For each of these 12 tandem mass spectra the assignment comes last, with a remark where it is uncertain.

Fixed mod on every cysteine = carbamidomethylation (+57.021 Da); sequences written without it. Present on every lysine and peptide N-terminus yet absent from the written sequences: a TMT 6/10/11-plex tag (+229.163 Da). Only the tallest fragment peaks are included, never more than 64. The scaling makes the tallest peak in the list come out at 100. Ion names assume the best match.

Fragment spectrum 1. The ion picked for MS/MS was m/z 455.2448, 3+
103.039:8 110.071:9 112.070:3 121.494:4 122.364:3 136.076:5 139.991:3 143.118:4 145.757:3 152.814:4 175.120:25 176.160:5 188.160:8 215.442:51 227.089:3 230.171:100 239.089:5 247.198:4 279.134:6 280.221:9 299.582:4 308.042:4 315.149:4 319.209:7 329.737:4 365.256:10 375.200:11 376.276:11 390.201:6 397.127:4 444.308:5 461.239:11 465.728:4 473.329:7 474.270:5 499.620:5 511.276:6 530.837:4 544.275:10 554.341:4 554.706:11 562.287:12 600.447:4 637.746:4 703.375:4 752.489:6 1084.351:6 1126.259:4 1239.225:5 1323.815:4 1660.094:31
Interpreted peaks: 175.120 (y1 +R), 375.200 (y3 +AE), 474.270 (y4 +V), 703.375 (y7 +SAA), 390.201 (b1 +C), 461.239 (b2 +A), 562.287 (b3 +T), 544.275 (b3-H2O), 230.171 (whole tag)
ID: CATVSAAVAER (0.99)
Modifications: only the fixed ones
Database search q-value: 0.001
Protein match: Testis-specific Y-encoded-like protein 1 (TSPYL1, Q9H0U9)

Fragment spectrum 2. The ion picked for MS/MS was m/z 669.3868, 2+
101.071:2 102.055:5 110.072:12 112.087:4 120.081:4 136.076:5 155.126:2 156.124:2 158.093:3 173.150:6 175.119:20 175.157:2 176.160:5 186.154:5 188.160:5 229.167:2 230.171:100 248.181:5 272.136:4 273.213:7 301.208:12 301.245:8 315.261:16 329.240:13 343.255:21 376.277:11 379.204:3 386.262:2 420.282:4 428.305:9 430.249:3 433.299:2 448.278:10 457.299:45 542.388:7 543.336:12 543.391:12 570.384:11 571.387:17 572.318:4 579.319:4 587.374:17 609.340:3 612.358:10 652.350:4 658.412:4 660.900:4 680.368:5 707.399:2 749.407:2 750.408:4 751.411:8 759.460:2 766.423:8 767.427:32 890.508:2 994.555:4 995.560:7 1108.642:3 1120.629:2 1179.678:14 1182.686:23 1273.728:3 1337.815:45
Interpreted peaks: 376.277 (y1 +K), 433.299 (y2 +G), 587.374 (y4 +PG), 658.412 (y5 +A), 759.460 (y6 +T), 890.508 (y7 +M), 301.208 (b1 +A), 448.278 (b2 +F), 579.319 (b3 +M), 680.368 (b4 +T), 751.411 (b5 +A), 273.213 (a1), 420.282 (a2), 120.081 (imm(F)), 230.171 (whole tag)
ID: AFMTAPGGK (0.90)
Modifications: only the fixed ones
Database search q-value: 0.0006
Protein match: Ras-responsive element-binding protein 1 (RREB1, Q92766)

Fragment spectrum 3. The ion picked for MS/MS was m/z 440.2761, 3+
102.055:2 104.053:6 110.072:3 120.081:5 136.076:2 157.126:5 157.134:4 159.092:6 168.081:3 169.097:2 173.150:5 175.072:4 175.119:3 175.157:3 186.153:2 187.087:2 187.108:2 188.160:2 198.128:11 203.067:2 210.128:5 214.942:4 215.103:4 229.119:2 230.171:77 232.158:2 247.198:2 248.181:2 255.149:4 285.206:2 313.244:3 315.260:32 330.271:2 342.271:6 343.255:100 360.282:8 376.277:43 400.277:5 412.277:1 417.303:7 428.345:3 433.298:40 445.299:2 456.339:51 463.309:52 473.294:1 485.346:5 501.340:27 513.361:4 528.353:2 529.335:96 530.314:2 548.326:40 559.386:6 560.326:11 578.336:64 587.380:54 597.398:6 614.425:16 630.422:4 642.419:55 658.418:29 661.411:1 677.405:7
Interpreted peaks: 376.277 (y1 +K), 463.309 (y2 +S), 232.158 (y2++), 578.336 (y3 +D), 677.405 (y4 +V), 343.255 (b1 +I), 529.335 (b2 +W), 642.419 (b3 +L), 445.299 (y2-H2O), 560.326 (y3-H2O), 315.260 (a1), 501.340 (a2), 614.425 (a3), 175.072 (int. DS-CO), 187.108 (int. VD-CO), 203.067 (int. DS), 215.103 (int. VD), 159.092 (imm(W)), 230.171 (whole tag)
ID: IWLVDSK (0.99)
Modifications: only the fixed ones
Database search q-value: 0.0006
Protein match: NADP-dependent malic enzyme (ME1, P48163)

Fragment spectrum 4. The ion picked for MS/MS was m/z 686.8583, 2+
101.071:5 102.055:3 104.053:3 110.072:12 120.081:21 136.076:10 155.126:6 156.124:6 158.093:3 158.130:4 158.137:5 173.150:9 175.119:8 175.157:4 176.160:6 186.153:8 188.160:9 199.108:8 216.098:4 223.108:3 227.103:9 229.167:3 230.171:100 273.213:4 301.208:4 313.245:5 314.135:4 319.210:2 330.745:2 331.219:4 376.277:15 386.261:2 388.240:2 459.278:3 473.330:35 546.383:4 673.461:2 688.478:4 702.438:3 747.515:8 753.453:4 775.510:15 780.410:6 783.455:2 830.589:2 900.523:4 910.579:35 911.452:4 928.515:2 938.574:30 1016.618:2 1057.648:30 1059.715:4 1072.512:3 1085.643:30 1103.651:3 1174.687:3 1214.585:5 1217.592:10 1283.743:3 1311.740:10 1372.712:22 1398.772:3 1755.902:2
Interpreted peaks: 175.119 (y1 +R), 1072.512 (y10), 301.208 (b1 +A), 388.240 (b2 +S), 459.278 (b3 +A), 780.410 (b6 +YTG), 911.452 (b7 +M), 158.093 (y1-NH3), 273.213 (a1), 1372.712 (parent), 104.053 (imm(M)), 136.076 (imm(Y)), 230.171 (whole tag)
ID: ASAYTGMLSSR (0.90)
Modifications: only the fixed ones
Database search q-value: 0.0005
Protein match: InaD-like protein (PATJ, Q8NI35)

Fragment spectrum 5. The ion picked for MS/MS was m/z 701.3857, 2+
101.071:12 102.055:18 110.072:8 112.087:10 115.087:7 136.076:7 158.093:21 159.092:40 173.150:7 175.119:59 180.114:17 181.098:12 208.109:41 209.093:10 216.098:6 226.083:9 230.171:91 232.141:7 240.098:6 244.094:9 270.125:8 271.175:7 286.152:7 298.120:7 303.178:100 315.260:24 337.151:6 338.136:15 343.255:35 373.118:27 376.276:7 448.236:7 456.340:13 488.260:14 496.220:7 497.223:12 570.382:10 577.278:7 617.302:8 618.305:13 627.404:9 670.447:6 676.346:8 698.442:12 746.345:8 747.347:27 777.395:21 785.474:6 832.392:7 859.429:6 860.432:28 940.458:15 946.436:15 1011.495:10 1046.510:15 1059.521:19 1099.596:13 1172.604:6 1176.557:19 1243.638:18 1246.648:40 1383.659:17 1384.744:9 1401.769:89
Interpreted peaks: 175.119 (y1 +R), 303.178 (y3 +GA), 617.302 (y6 +QAD), 832.392 (y9 +GAS), 946.436 (y10 +N), 1059.521 (y11 +L), 343.255 (b1 +L), 456.340 (b2 +L), 570.382 (b3 +N), 627.404 (b4 +G), 698.442 (b5 +A), 785.474 (b6 +S), 1099.596 (b9 +QAD), 158.093 (y1-NH3), 286.152 (y3-NH3), 315.260 (a1), 670.447 (a5), 1401.769 (parent), 216.098 (int. GAS), 244.094 (int. ADG), 101.071 (imm(Q)), 112.087 (imm(R-NH3)), 230.171 (whole tag)
ID: LLNGASQADGAR (0.99)
Modifications: only the fixed ones
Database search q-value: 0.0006
Protein match: Zinc finger protein 516 (ZNF516, Q92618)

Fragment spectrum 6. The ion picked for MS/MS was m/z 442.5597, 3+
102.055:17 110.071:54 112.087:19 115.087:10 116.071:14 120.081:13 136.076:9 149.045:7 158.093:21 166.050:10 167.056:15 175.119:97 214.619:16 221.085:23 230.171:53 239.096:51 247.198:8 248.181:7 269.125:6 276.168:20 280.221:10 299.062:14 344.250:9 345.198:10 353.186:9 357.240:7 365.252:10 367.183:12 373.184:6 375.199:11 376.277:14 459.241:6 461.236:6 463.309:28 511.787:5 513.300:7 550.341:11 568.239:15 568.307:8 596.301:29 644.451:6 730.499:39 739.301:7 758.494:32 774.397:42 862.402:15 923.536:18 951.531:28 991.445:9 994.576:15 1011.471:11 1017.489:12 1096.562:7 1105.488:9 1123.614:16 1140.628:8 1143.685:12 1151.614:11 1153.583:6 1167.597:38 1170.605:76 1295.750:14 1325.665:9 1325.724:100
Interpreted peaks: 175.119 (y1 +R), 276.168 (y2 +T), 774.397 (b5), 461.236 (b6++ +F), 158.093 (y1-NH3), 513.300 (b3-NH3), 1325.665 (parent), 102.055 (imm(E)), 112.087 (imm(R-NH3)), 120.081 (imm(F)), 230.171 (whole tag)
ID: RGSEDFETR (0.80)

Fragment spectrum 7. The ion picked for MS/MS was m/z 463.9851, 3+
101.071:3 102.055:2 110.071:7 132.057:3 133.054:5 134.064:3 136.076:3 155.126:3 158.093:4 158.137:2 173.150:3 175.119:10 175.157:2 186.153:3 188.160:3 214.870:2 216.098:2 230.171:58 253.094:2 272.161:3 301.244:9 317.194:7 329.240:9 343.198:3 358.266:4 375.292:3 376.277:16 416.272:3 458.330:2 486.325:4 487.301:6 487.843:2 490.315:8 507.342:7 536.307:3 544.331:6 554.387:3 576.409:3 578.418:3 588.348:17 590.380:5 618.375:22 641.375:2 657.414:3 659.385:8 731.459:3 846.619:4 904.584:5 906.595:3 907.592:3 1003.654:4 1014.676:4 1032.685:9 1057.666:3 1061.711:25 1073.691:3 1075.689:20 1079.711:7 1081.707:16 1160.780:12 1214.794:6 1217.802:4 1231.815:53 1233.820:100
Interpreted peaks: 376.277 (y1 +K), 846.619 (y3 +LK), 487.843 (y5++ +AG), 416.272 (b2 +SV), 544.331 (b4 +AG), 657.414 (b5 +L), 1014.676 (b6 +K), 358.266 (y1-H2O), 230.171 (whole tag)
ID: SVAGLKK (0.80); VSAGLKK (0.10)

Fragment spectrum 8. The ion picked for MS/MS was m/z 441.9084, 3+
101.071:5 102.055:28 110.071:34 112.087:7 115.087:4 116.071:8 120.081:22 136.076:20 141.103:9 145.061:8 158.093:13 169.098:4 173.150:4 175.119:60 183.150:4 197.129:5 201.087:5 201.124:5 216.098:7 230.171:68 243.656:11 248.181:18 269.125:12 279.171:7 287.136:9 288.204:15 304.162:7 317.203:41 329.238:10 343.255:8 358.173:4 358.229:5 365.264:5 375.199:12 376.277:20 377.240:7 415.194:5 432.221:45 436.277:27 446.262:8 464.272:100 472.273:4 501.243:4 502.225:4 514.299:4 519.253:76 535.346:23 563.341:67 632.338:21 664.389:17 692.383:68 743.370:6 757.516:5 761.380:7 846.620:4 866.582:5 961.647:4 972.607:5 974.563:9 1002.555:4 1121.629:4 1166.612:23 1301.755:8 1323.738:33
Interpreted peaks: 175.119 (y1 +R), 304.162 (y2 +E), 375.199 (y3 +A), 432.221 (y4 +G), 519.253 (y5 +S), 632.338 (y6 +L), 761.380 (y7 +E), 317.203 (b1 +S), 464.272 (b2 +F), 563.341 (b3 +V), 692.383 (b4 +E), 158.093 (y1-NH3), 287.136 (y2-NH3), 358.173 (y3-NH3), 415.194 (y4-NH3), 501.243 (y5-H2O), 502.225 (y5-NH3), 743.370 (y7-H2O), 446.262 (b2-H2O), 1002.555 (b8-H2O), 436.277 (a2), 535.346 (a3), 664.389 (a4), 145.061 (int. SG), 201.087 (int. AE), 201.124 (int. LS), 216.098 (int. SGA), 102.055 (imm(E)), 112.087 (imm(R-NH3)), 120.081 (imm(F)), 230.171 (whole tag)
ID: SFVELSGAER (0.99)
Modifications: only the fixed ones
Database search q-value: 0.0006
Protein match: Nuclear pore complex protein Nup160 (NUP160, Q12769)

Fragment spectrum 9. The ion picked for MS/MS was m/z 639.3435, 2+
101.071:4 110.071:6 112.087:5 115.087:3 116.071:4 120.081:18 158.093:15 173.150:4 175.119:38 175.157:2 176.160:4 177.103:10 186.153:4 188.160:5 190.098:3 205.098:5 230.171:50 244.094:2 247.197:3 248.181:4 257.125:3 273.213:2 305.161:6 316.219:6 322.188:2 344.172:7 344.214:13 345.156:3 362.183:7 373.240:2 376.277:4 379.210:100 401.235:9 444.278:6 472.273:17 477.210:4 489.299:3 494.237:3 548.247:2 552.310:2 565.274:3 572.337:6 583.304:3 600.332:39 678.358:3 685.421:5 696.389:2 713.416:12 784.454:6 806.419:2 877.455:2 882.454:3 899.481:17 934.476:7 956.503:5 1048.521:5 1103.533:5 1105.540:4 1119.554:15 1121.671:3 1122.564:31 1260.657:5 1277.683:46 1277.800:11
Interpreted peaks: 175.119 (y1 +R), 322.188 (y2 +F), 379.210 (y3 +G), 494.237 (y4 +D), 565.274 (y5 +A), 678.358 (y6 +I), 806.419 (y7 +Q), 877.455 (y8 +A), 934.476 (y9 +G), 344.214 (b1 +N), 401.235 (b2 +G), 472.273 (b3 +A), 600.332 (b4 +Q), 713.416 (b5 +I), 784.454 (b6 +A), 899.481 (b7 +D), 956.503 (b8 +G), 158.093 (y1-NH3), 305.161 (y2-NH3), 362.183 (y3-NH3), 477.210 (y4-NH3), 548.247 (y5-NH3), 583.304 (b4-NH3), 696.389 (b5-NH3), 882.454 (b7-NH3), 316.219 (a1), 373.240 (a2), 444.278 (a3), 572.337 (a4), 685.421 (a5), 1277.683 (parent), 177.103 (int. GF-CO), 205.098 (int. GF), 244.094 (int. ADG), 257.125 (int. GAQ), 101.071 (imm(Q)), 112.087 (imm(R-NH3)), 120.081 (imm(F)), 230.171 (whole tag)
ID: NGAQIADGFR (0.99)
Modifications: only the fixed ones
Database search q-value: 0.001
Protein match: RNA-binding protein 34 (RBM34, P42696)

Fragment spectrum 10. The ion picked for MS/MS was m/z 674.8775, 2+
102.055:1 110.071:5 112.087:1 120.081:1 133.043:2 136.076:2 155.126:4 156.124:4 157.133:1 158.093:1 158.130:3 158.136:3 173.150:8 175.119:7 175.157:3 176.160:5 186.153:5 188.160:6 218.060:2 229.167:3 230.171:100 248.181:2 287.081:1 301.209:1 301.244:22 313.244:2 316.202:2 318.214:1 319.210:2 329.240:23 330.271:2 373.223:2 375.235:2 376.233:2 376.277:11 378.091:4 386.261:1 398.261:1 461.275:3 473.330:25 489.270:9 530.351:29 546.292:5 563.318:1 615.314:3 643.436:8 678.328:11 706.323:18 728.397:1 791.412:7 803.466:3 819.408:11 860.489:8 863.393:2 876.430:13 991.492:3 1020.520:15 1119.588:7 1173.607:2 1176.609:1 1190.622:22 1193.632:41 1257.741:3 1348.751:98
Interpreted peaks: 376.277 (y1 +K), 473.330 (y2 +P), 530.351 (y3 +G), 643.436 (y4 +L), 803.466 (y5 +C), 860.489 (y6 +G), 1020.520 (y7 +C), 329.240 (b1 +V), 489.270 (b2 +C), 546.292 (b3 +G), 706.323 (b4 +C), 819.408 (b5 +L), 876.430 (b6 +G), 301.244 (a1), 461.275 (a2), 678.328 (a4), 791.412 (a5), 1348.751 (parent), 378.091 (int. CGC), 133.043 (imm(C(cam))), 230.171 (whole tag)
ID: VCGCLGPK (0.99)
Modifications: only the fixed ones
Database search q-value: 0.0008
Protein match: Programmed cell death protein 2 (PDCD2, Q16342)

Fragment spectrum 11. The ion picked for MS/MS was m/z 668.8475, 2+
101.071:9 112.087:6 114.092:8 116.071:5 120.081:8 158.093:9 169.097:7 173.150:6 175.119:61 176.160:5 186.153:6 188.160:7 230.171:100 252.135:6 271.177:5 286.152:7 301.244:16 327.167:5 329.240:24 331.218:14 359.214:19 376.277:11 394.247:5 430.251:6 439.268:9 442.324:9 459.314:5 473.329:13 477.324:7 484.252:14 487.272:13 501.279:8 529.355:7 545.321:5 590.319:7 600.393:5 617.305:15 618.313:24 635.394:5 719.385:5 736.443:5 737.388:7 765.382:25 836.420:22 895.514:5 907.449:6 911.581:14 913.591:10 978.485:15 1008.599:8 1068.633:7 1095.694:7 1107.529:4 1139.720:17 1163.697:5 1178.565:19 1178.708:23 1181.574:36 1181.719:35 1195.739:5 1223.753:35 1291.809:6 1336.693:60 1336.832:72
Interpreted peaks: 175.119 (y1 +R), 501.279 (y4 +PTQ), 719.385 (y6 +FA), 907.449 (y8 +GM), 978.485 (y9 +A), 359.214 (b1 +E), 430.251 (b2 +A), 487.272 (b3 +G), 618.313 (b4 +M), 765.382 (b5 +F), 836.420 (b6 +A), 158.093 (y1-NH3), 286.152 (y2-NH3), 484.252 (y4-NH3), 331.218 (a1), 590.319 (a4), 737.388 (a5), 1336.693 (parent), 327.167 (int. PTQ), 101.071 (imm(Q)), 112.087 (imm(R-NH3)), 120.081 (imm(F)), 230.171 (whole tag)
ID: EAGMFAPTQR (0.99)
Modifications: only the fixed ones
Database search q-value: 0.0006
Protein match: Choline-phosphate cytidylyltransferase A (PCYT1A, P49585)

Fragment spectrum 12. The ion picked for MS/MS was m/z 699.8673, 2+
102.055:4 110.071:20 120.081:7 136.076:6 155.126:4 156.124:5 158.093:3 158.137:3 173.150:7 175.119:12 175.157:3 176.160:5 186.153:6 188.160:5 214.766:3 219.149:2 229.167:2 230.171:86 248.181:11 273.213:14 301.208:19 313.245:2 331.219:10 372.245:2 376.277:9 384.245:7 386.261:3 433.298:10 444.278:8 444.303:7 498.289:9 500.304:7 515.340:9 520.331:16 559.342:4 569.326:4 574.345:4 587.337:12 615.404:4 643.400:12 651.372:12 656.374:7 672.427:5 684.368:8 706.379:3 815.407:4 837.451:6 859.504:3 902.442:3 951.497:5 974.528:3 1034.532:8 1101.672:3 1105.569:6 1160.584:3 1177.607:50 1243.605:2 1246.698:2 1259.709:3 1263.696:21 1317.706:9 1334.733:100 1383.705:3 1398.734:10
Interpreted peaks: 376.277 (y1 +K), 433.298 (y2 +G), 520.331 (y3 +S), 651.372 (y4 +M), 837.451 (y5 +W), 951.497 (y6 +N), 301.208 (b1 +A), 1034.532 (y7-CH4SO), 384.245 (b2-CH4SO), 498.289 (b3-CH4SO), 684.368 (b4-CH4SO), 815.407 (b5-CH4SO), 902.442 (b6-CH4SO), 273.213 (a1), 1398.734 (parent), 230.171 (whole tag)
ID: AM[Oxidation]NWMSGK (0.90)
Modifications: oxidation on M2
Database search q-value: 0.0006
Protein match: ATP-dependent 6-phosphofructokinase, muscle type (PFKM, P08237)

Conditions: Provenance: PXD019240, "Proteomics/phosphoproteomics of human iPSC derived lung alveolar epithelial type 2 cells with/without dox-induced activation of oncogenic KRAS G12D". Sample: Homo sapiens. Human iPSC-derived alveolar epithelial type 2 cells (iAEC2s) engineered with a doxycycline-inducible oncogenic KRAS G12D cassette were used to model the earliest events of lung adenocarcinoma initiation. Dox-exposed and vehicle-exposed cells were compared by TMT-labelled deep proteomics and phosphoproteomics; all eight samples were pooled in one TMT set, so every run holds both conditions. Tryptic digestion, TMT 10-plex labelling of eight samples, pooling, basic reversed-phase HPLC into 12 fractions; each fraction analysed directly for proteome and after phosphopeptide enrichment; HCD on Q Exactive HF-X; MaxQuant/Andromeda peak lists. Protein digestion was performed with trypsin. The instrument in this experiment was Q Exactive HF-X. Where isotope peaks gave a fragment's charge, it was converted to its singly charged m/z.